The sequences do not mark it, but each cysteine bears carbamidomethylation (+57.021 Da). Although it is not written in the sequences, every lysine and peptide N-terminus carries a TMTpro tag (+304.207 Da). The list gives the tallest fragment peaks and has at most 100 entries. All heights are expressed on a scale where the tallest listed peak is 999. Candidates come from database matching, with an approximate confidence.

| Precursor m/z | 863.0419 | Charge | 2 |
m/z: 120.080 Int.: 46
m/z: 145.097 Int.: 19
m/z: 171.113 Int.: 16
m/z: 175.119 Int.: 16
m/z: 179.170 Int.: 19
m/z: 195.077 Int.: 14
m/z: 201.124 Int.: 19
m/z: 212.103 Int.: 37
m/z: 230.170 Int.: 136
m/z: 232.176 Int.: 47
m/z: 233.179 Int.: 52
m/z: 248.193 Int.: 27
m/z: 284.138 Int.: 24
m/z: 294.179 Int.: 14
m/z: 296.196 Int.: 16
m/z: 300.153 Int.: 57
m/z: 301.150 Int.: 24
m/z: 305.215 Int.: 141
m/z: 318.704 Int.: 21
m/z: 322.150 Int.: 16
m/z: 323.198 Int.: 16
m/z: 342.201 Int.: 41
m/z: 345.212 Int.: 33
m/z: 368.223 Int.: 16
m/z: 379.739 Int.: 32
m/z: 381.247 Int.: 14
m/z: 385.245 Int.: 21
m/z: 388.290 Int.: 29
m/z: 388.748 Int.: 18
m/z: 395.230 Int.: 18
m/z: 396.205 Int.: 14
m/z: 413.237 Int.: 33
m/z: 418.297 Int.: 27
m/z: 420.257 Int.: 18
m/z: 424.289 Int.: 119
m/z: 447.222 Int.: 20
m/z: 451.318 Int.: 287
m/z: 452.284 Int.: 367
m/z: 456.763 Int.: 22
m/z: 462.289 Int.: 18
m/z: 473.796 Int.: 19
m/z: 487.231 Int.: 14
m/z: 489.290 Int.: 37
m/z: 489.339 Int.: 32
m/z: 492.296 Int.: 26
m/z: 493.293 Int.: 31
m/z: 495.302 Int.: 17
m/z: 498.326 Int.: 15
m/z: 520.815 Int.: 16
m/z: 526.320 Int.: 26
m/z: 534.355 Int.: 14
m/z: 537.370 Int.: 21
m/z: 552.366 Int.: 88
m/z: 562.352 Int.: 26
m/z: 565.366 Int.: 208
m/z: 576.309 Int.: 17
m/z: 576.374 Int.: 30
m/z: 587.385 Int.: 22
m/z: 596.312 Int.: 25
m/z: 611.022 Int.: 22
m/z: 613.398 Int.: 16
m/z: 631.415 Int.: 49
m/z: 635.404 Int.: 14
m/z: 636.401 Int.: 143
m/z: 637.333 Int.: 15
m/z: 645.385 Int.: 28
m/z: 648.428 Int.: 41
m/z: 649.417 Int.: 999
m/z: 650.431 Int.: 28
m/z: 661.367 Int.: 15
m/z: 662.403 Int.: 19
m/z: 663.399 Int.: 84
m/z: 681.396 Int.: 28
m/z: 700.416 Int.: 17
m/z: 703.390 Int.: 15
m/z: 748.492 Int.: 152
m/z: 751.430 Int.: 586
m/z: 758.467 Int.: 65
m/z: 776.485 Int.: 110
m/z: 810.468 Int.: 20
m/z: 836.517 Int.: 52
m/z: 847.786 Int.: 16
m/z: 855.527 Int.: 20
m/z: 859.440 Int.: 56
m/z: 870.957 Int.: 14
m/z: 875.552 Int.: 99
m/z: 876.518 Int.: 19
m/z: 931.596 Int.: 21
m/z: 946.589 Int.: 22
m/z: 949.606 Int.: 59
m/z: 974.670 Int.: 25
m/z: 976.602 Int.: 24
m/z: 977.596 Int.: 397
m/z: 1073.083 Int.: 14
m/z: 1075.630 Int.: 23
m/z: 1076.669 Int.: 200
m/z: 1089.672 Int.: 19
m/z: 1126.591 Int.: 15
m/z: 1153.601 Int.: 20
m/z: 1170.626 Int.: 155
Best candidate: FLADLLVPTK
Reliability: 0.99
Mods: only the fixed ones; Theoretical neutral mass: 1724.0733 Da; Mass error: -2.4 ppm; Intensity explained: 63%; Protein's organism: Homo sapiens; Precursor neutral mass: 1724.069 Da; Peptide ends: one end was not made by the enzyme; Order taken from the database: none
Peak assignments: 649.42 [y(3)+]; 751.43 [b(4)+]; 977.60 [b(6)+]; 452.28 [b(1)+]; 451.32 [y(1)+]; 565.37 [b(2)+]; 1076.67 [b(7)+]; 748.49 [y(4)+]; 636.40 [b(3)+]; 305.22 [tag ion]; 424.29 [a(1)+]; 552.37 [y(2)+]; 949.61 [a(6)+]; 300.15 [internal LAD]; 631.42 [y(3)-H2O+]; 120.08 [imm(F)]; 342.20 [internal DLL]; 413.24 [internal LADL]; 537.37 [a(2)+]; 1089.67 [y(7)+]; 534.36 [y(2)-H2O+]

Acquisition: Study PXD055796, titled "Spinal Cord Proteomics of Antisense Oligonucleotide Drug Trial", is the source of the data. Species: Homo sapiens. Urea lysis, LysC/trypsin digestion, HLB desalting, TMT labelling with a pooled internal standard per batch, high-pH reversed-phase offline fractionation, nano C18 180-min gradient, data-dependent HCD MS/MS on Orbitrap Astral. Proteolysis was carried out with trypsin. Mass spectrometer Orbitrap Astral, fragmentation HCD.